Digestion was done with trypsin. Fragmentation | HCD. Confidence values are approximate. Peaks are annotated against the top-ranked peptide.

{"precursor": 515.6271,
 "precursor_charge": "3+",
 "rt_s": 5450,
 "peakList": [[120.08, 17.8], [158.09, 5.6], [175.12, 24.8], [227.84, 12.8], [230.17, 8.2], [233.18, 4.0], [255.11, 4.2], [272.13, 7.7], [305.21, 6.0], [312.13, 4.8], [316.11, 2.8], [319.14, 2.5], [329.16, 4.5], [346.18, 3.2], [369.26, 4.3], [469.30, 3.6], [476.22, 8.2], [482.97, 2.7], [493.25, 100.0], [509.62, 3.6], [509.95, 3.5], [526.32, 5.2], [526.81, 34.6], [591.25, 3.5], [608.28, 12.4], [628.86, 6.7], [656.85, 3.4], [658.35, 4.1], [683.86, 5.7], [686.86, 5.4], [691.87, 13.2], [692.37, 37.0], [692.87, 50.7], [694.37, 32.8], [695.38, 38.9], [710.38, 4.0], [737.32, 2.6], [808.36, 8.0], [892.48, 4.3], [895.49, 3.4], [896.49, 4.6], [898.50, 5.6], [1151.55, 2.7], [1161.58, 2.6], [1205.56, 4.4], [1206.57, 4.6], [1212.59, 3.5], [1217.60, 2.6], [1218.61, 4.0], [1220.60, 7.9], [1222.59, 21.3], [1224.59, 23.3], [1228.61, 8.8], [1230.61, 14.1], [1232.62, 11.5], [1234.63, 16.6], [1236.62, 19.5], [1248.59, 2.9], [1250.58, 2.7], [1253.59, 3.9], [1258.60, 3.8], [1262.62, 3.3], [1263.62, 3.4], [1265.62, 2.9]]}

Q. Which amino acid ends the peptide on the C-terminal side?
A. Arginine, R.

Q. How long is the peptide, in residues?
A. It contains 8 residues.

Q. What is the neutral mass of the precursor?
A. 1543.859 Da, obtained as 3 × (m/z − 1.00728).

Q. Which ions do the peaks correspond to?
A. y(1) at 175.12, y(3) at 346.18, y(4) at 493.25, y(5) at 608.28, y(6) at 737.32, y(7) at 808.36, b(1)^2 at 369.26, b(3)^2 at 469.30, b(4)^2 at 526.81, b(6)^2 at 628.86, y(1)-NH3 at 158.09, y(2)-NH3 at 272.13, y(3)-NH3 at 329.16, y(4)-NH3 at 476.22, y(5)-NH3 at 591.25, prec-H2O^3 at 509.62, prec-NH3^3 at 509.95, internal AED at 316.11, internal FGN at 319.14, imm(F) at 120.08, cleaved tag at 305.21

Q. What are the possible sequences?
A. [+304.2071]-K[+304.2071]AEDFGNR (near certain)

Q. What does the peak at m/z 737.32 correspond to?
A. The ion at m/z 737.32 is y(6), corresponding to the last 6 residues (EDFGNR), charge 1+.

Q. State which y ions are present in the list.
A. y1, y3, y4, y5, y6 and y7.

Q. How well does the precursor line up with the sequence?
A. By calculation the m/z is 515.6274, which means an error of -0.6 ppm.

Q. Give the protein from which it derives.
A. Endoplasmic reticulum mannosyl-oligosaccharide 1,2-alpha-mannosidase (MAN1B1, Q9UKM7), residues 354 to 361.